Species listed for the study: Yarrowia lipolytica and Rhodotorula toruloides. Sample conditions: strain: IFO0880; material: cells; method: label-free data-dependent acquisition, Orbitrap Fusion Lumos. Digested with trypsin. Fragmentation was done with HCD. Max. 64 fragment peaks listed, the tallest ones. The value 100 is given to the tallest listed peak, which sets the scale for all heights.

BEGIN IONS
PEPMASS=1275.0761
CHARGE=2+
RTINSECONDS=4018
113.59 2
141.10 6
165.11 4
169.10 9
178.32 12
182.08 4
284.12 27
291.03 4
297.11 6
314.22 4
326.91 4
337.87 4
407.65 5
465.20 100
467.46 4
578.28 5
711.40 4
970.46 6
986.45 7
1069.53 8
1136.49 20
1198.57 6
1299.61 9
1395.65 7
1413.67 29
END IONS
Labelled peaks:
ion	m/z
y4	465.20
b12	1413.67
internal-PAD	284.12
y11	1136.49
internal-PA	169.10
b11	1299.61
b9	1069.53
b12-H2O	1395.65
b18^2	986.45
b8	970.46
y2	297.11
internal-PA-CO	141.10
b10	1198.57
y5	578.28
y1	182.08
Putative IDs:
1) YEGIQLEHVETNPM[+15.9949]AEGGLPADY, probability 85%
2) other, probability 15%
Modifications: oxidation on M14; Chemical formula: C111H165N27O40S; Theoretical neutral mass: 2548.1428 Da; Intensity explained: 84%; Bonds covered: 9 of 22; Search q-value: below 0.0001; Termini: one end was not made by the enzyme; Stretches of unproven order: Y1-H8, P13-G18, P20-A21